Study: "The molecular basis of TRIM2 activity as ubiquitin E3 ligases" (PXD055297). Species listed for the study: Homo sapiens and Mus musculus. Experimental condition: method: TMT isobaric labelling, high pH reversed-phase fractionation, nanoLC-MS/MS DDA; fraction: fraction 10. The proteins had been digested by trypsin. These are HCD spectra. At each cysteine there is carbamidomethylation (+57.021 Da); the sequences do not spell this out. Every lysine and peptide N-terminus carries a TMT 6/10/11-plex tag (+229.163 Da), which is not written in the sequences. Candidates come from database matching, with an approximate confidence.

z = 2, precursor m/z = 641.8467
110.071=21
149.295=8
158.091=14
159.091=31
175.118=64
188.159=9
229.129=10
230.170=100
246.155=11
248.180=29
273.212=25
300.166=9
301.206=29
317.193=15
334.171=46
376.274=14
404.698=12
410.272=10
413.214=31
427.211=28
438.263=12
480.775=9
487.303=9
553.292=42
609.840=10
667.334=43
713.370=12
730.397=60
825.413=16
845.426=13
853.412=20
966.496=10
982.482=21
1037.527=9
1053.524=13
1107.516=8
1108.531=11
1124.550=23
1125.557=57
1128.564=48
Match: AHDNWLAAR
How sure: almost certain
Competing matches: n/a
Elemental formula: C54[13C]4H88N17[15N]O15
Calculated monoisotopic mass: 1281.6781 Da
Precursor mass error: +0.6 ppm
Cleavages seen: 8 of 8
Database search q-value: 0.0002
Order not fixed by the main ion series: none
Annotated peaks: cleaved tag at 230.170; y1 at 175.118; y6 at 730.397; b4²⁺ at 334.171; b4 at 667.334; b3 at 553.292; Imm-W at 159.091; b1 at 301.206; b5²⁺ at 427.211; a1 at 273.212; y8 at 982.482; Imm-H at 110.071; b5 at 853.412; a5 at 825.413; y3 at 317.193; y1-NH3 at 158.091; y7 at 845.426; b2 at 438.263; y6-NH3 at 713.370; y2 at 246.155; b6 at 966.496; a2 at 410.272; y2-NH3 at 229.129; y3-NH3 at 300.166; b7 at 1037.527